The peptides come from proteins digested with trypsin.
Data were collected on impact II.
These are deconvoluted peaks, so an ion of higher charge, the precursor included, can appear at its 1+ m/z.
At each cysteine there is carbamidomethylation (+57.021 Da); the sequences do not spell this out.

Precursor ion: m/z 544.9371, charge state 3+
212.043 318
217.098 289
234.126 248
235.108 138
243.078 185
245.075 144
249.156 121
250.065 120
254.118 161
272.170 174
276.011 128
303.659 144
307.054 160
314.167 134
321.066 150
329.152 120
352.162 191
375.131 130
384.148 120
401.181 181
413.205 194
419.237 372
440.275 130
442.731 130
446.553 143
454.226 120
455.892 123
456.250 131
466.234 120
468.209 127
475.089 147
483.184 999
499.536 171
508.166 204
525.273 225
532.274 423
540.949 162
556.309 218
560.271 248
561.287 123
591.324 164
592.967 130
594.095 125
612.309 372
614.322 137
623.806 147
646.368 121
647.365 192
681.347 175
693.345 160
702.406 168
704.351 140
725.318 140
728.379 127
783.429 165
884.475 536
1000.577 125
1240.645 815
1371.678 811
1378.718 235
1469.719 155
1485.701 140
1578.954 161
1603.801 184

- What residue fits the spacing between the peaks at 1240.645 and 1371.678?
  A gap of 131.033 fits methionine (M), residue mass 131.040.

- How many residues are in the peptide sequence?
  Residues: 13.

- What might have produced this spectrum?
  * FNMENITHQVFPR, 0.99

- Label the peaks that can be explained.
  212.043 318 unknown
217.098 289 unknown
234.126 248 a(2)
235.108 138 unknown
243.078 185 unknown
245.075 144 unknown
249.156 121 unknown
250.065 120 unknown
254.118 161 unknown
272.170 174 y(2)
276.011 128 unknown
303.659 144 unknown
307.054 160 unknown
314.167 134 unknown
321.066 150 unknown
329.152 120 unknown
352.162 191 unknown
375.131 130 int. NME
384.148 120 unknown
401.181 181 unknown
413.205 194 unknown
419.237 372 y(3)
440.275 130 unknown
442.731 130 unknown
446.553 143 unknown
454.226 120 unknown
455.892 123 unknown
456.250 131 unknown
466.234 120 unknown
468.209 127 unknown
475.089 147 unknown
483.184 999 unknown
499.536 171 unknown
508.166 204 unknown
525.273 225 unknown
532.274 423 unknown
540.949 162 unknown
556.309 218 y(9)²⁺
560.271 248 unknown
561.287 123 unknown
591.324 164 unknown
592.967 130 unknown
594.095 125 unknown
612.309 372 y(10)-NH3²⁺
614.322 137 unknown
623.806 147 unknown
646.368 121 y(5)
647.365 192 unknown
681.347 175 unknown
693.345 160 unknown
702.406 168 unknown
704.351 140 unknown
725.318 140 unknown
728.379 127 unknown
783.429 165 y(6)
884.475 536 y(7)
1000.577 125 unknown
1240.645 815 y(10)
1371.678 811 y(11)
1378.718 235 unknown
1469.719 155 unknown
1485.701 140 y(12)
1578.954 161 unknown
1603.801 184 unknown

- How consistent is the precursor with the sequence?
  The computed m/z is 544.9366; the error is therefore +1.0 ppm.